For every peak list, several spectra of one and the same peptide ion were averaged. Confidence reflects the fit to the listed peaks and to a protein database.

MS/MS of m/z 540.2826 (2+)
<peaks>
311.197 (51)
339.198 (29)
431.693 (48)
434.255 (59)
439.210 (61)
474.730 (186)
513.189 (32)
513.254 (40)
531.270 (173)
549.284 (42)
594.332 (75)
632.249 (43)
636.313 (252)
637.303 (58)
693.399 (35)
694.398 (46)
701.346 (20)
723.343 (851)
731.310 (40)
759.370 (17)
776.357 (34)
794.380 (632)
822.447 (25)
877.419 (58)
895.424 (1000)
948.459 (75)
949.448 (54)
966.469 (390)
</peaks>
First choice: LATASSDSTVK
Estimated probability: 0.99
Modified residues: none
Bonds covered: 7 of 10
Order not fixed by the main ion series: S8-K11
Fragment assignments:
mz,ion
339.20,b4-H2O
434.26,y4
439.21,y9-H2O++
474.73,y10-H2O++
513.25,b6-H2O
531.27,b6
549.28,y5
636.31,y6
723.34,y7
794.38,y8
877.42,y9-H2O
895.42,y9
948.46,y10-H2O
949.45,y10-H2O 13C
966.47,y10

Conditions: Sample origin: Zea mays. Fragmented using CID.